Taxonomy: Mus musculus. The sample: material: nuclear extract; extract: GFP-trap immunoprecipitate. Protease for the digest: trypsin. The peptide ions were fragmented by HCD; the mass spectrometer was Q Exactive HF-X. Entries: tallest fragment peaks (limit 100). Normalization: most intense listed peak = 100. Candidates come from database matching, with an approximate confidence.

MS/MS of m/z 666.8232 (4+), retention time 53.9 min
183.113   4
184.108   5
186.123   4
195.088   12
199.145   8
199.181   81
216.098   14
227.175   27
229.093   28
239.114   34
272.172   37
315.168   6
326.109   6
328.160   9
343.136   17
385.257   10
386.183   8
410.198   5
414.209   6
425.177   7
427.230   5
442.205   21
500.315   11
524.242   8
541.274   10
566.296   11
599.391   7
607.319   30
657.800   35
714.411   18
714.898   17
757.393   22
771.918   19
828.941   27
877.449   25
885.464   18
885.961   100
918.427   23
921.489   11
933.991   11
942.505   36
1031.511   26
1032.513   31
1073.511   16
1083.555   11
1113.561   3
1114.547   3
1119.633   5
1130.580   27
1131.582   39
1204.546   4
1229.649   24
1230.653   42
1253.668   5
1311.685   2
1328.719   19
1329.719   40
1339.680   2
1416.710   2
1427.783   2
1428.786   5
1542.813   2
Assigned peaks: 607.319 -> y5; 1083.555 -> y9; 1253.668 -> y11 +GL; 1416.710 -> y12 +Y; 757.393 -> y13^2 +P; 239.114 -> b2 +TH; 386.183 -> b3 +F
Top hit: THFEYEKESPYGLSFNKGEVFR
Match confidence: probable, 90%
Calculated monoisotopic mass: 2663.2656 Da
Mass error: -0.7 ppm
Intensity explained: 10%
Bonds covered: 7 of 21
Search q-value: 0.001
From protein: Tight junction protein 1 (Tjp1, P39447)
Organism: Mus musculus
Neutral mass: 2663.264 Da